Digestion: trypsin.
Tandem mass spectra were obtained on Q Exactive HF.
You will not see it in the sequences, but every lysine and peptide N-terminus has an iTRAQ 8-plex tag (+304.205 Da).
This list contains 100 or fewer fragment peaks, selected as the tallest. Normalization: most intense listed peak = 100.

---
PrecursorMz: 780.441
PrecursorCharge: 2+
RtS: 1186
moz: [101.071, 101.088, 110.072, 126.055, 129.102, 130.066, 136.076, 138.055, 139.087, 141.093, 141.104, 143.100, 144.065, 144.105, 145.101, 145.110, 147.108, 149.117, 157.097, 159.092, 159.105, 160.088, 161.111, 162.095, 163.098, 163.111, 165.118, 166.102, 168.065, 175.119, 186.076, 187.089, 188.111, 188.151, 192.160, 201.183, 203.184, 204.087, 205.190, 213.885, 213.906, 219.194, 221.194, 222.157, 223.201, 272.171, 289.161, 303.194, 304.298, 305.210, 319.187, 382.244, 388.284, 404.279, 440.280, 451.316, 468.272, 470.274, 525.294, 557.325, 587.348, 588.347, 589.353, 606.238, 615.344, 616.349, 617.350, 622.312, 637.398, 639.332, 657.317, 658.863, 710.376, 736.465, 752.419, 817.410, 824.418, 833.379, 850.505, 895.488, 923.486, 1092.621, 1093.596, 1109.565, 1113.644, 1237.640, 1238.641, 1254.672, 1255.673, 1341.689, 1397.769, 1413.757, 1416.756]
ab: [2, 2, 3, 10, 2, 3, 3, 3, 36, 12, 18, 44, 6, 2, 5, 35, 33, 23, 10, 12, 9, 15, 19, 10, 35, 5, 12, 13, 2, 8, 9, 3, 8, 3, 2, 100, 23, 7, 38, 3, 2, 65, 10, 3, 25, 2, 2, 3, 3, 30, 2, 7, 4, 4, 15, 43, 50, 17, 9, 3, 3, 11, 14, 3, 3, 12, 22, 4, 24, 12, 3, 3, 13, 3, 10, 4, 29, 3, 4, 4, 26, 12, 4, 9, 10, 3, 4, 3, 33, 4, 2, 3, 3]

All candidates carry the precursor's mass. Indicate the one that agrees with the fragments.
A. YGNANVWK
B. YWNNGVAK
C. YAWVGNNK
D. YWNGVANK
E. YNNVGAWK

It is A, YGNANVWK. Totals of matched b and y ions: 12 for A, 4 for B, 4 for C, 4 for D and 6 for E.

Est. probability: 99%
Fragment annotation: Imm-Y (136.076), Imm-W (159.092), tag ion (305.210), a1 (440.280), y1 (451.316), b1 (468.272), b2 (525.294), b3-NH3 (622.312), y2 (637.398), b3 (639.332), b4 (710.376), y3 (736.465), b5 (824.418), y4 (850.505), a6 (895.488), b6 (923.486), y7 (1092.621), b7 (1109.565)